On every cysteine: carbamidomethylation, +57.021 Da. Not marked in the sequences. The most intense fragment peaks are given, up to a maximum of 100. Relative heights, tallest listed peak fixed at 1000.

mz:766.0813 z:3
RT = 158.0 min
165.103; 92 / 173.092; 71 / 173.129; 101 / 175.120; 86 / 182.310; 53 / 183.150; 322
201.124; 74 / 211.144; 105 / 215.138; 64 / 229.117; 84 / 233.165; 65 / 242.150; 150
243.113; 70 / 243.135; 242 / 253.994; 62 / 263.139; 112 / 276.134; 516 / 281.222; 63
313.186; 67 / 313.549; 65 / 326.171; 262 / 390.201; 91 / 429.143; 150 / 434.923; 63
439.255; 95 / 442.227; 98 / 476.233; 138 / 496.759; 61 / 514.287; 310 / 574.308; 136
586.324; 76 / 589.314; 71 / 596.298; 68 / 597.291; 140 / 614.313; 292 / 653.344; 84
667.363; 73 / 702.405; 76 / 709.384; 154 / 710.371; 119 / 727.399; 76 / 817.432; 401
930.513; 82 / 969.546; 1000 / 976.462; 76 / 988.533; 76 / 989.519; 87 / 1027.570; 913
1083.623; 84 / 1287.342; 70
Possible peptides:
#1 TAIDNVLIQSDVPIDLLDVDK	90%
Mods: none; Precursor error: +0.5 ppm; Share of listed intensity explained: 44%; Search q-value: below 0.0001; Protein: BBSome complex member BBS7 (Bbs7, Q8K2G4); Taxon: Mus musculus; Order not fixed by the main ion series: T1-A2, I3-V6, I8-V12, D18-K21
Peak labels:
- 173.092: b2
- 326.171: internal PID
- 439.255: internal PIDL
- 442.227: internal IDNV
- 476.233: y4
- 514.287: y9(2+)
- 589.314: y5
- 596.298: b6-H2O
- 597.291: b6-NH3
- 614.313: b6
- 667.363: internal PIDLLD
- 702.405: y6
- 709.384: b7-H2O
- 710.371: b7-NH3
- 727.399: b7
- 817.432: y7
- 930.513: y8
- 1027.570: y9

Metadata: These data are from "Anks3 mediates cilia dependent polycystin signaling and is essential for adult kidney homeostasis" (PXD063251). Species: Mus musculus. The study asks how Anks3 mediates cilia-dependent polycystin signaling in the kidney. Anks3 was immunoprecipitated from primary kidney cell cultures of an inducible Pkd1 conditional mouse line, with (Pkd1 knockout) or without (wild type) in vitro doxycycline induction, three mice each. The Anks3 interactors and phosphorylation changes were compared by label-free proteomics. Conditions of this sample: strain: Pkd1 flox/flox; Pax8rtTA; TetOCre; material: primary kidney cell culture; extract: anti-Anks3 immunoprecipitate, 75 kDa gel band. The proteins had been digested by trypsin. Spectrometer: Q Exactive Plus.